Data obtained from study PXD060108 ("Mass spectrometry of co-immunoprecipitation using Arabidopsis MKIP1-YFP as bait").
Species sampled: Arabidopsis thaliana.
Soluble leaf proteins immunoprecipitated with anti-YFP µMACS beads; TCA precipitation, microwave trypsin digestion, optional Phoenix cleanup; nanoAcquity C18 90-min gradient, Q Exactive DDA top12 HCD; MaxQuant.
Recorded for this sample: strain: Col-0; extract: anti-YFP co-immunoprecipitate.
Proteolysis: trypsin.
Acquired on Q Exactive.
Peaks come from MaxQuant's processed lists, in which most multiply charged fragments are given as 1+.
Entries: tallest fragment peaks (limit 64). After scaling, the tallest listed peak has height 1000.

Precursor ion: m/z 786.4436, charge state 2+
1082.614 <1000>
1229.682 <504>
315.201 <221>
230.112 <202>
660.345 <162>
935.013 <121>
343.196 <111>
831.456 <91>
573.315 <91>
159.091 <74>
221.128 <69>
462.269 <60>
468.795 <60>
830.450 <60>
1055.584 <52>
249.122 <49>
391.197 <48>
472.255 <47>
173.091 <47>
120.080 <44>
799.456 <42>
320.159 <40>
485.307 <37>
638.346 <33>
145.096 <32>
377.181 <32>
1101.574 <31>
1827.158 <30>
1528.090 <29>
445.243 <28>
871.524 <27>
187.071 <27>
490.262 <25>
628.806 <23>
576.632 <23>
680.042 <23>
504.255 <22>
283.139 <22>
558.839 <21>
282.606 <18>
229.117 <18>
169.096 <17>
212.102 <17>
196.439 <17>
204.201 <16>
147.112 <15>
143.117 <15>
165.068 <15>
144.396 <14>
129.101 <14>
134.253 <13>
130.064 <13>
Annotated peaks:
  120.080 F immonium
  129.101 y1-H2O
  145.096 a2
  147.112 y1
  173.091 b2
  212.102 b3-H2O
  230.112 b3
  283.139 internal PNA
  315.201 a4
  343.196 b4
  462.269 a5
  472.255 b5-H2O
  490.262 b5
  638.346 internal PNAIEI
  871.524 y9
  1082.614 y11
  1229.682 y12
Rank 1: TAGIFPNAIEILAGGK (confidence 90%)
Formula: C72H118N18O21
Theoretical neutral mass: 1570.8719 Da
Matched intensity: 63%
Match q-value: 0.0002
Order not shown by the fragments: T1-A2, P6-N7, A8-G15